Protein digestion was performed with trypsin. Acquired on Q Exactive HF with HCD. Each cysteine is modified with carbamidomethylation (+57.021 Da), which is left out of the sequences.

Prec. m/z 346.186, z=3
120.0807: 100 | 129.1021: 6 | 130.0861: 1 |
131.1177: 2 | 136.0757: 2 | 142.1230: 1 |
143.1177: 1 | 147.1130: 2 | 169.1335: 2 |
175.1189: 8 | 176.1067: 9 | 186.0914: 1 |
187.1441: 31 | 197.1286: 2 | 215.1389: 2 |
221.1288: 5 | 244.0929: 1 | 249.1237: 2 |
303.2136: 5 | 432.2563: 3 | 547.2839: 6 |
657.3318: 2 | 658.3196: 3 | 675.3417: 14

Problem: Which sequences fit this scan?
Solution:
#1 FTIQDEKR (very high, 99%)

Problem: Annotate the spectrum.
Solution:
Imm-F: 120.0807
y1: 175.1189
internal-TI-CO: 187.1441
internal-TI-H2O: 197.1286
internal-TI: 215.1389
a2: 221.1288
internal-QD: 244.0929
b2: 249.1237
y2: 303.2136
y3: 432.2563
y4: 547.2839
y5-H2O: 657.3318
y5-NH3: 658.3196
y5: 675.3417

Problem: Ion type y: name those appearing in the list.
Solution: y1, y2, y3, y4 and y5.

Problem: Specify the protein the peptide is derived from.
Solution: Phospholipid scramblase (PLSCR1, A0A8V0Z0M0), residues 241 to 248; the same sequence is also encoded elsewhere (other genes: 1).